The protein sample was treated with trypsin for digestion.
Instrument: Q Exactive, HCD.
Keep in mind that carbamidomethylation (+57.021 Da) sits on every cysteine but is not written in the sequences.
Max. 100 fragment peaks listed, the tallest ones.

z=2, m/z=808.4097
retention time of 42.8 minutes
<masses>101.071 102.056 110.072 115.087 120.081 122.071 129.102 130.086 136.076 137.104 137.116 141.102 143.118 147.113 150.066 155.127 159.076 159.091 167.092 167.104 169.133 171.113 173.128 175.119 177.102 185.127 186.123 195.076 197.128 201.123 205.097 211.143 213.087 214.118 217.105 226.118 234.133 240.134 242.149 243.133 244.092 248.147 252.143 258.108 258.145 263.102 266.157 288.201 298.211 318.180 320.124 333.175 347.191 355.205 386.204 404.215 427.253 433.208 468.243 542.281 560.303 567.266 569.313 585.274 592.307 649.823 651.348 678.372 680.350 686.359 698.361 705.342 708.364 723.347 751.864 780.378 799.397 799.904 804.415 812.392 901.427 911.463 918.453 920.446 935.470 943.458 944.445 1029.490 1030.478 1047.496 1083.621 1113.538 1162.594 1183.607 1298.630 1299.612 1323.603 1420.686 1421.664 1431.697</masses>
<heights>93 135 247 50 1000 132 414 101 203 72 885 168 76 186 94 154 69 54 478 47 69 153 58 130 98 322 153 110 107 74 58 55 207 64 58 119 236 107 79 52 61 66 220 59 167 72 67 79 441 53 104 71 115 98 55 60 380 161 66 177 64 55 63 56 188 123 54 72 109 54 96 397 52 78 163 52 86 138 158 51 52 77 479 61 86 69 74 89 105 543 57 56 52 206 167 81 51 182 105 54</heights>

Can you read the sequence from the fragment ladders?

The neutral mass is 1614.805 Da for the 2+ precursor at m/z 808.4097.

The y-ion series, read from the C-terminus, with a start of 19.018 (water plus a proton):
y1 185.127: +166.109 = R(+10.01)
y2 298.211: +113.084 = L/I
y3 427.253: +129.042 = E
y4 542.281: +115.028 = D
y5 705.342: +163.061 = Y
y6 804.415: +99.073 = V
y7 918.453: +114.038 = N
y8 1047.496: +129.043 = E
y9 1183.607: +136.111 = K(+8.01)
y10 1298.630: +115.023 = D
The gap from the last y ion to the whole peptide (MH+) is 317.18, which corresponds to a stretch of undetermined residues

Beginning at a proton (1.007), read the b ions from the N-terminus:
b2 171.113: +170.106 = tentatively A + V, or G + L/I, order unknown
b3 318.180: +147.067 = F
b4 433.208: +115.028 = D
b5 569.313: +136.105 = K(+8.01)
b6 698.361: +129.048 = E
b7 812.392: +114.031 = N
b8 911.463: +99.071 = V
b? 1431.697: +520.234 = a stretch of undetermined residues
Delta (MH+ - H2O - last b): 166.10 = R(+10.01)

Reading, N- to C-terminus: <gap 170.106>FDK(+8)ENVYDELR(+10) (unresolved stretches are given as masses). Mass does not tell L from I, so L stands for either.

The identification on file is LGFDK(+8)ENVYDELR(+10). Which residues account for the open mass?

LG weighs 170.106, for the gap of 170.106.
Whole peptide: calculated 1614.801 Da, measured 1614.805.

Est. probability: 0.99
Fragment annotation: {"102.06": "E immonium", "120.08": "F immonium", "136.08": "Y immonium", "143.12": "a2", "171.11": "b2", "177.10": "internal GF-CO", "185.13": "y1", "186.12": "internal NV-CO", "205.10": "internal GF", "214.12": "internal NV", "243.13": "internal EL", "244.09": "internal EN", "248.15": "internal K(+8)E-H2O", "252.14": "internal DK(+8)", "263.10": "internal FD", "266.16": "internal K(+8)E", "298.21": "y2", "318.18": "b3", "320.12": "internal GFD", "427.25": "y3", "433.21": "b4", "542.28": "y4", "569.31": "b5", "592.31": "y9^2", "649.82": "y10^2", "680.35": "b6-H2O", "698.36": "b6", "705.34": "y5", "723.35": "y11^2", "751.86": "y12^2", "799.40": "precursor-H2O^2", "799.90": "precursor-NH3^2", "804.42": "y6", "812.39": "b7", "901.43": "y7-NH3", "911.46": "b8", "918.45": "y7", "1029.49": "y8-H2O", "1030.48": "y8-NH3", "1047.50": "y8", "1183.61": "y9", "1298.63": "y10", "1431.70": "b12"}